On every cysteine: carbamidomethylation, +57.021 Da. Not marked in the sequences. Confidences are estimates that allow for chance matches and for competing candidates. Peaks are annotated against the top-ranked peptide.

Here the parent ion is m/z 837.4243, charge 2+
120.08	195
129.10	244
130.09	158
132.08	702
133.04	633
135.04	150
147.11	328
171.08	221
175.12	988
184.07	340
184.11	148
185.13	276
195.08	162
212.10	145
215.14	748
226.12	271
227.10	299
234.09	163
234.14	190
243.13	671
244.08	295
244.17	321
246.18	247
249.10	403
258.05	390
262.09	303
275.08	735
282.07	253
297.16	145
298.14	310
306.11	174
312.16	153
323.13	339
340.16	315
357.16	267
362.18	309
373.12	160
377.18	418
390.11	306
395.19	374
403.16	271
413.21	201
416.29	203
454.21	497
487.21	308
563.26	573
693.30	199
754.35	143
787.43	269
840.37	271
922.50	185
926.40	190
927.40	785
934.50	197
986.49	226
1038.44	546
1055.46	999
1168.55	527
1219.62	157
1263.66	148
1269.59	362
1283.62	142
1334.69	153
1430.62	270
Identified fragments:
y1 +K 147.11
y2 +V 246.18
y4 +AV 416.29
y8 787.43
y9 +F 934.50
y12 +TDL 1263.66
y13 +A 1334.69
b2 +NP 212.10
b3 +Q 340.16
y1-18 129.10
y1-17 130.09
b2-17 195.08
b3-17 323.13
a2 184.11
int. PQA 297.16
imm F 120.08
Assignment: NPQATDLFGQADAVVK
Confidence: 0.99
Modifications: none; Theoretical neutral mass: 1672.8420 Da; Precursor mass error: -4.8 ppm; Matched intensity: 16%; Bonds covered: 8 of 15; Observed mass: 1672.834 Da; Order taken from the database: N1-P2, T5-L7, G9-D12, A13-V14

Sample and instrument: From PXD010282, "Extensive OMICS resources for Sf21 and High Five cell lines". Species in the dataset: Spodoptera frugiperda and Trichoplusia ni. Enzyme: trypsin. Where isotope peaks gave a fragment's charge, it was converted to its singly charged m/z.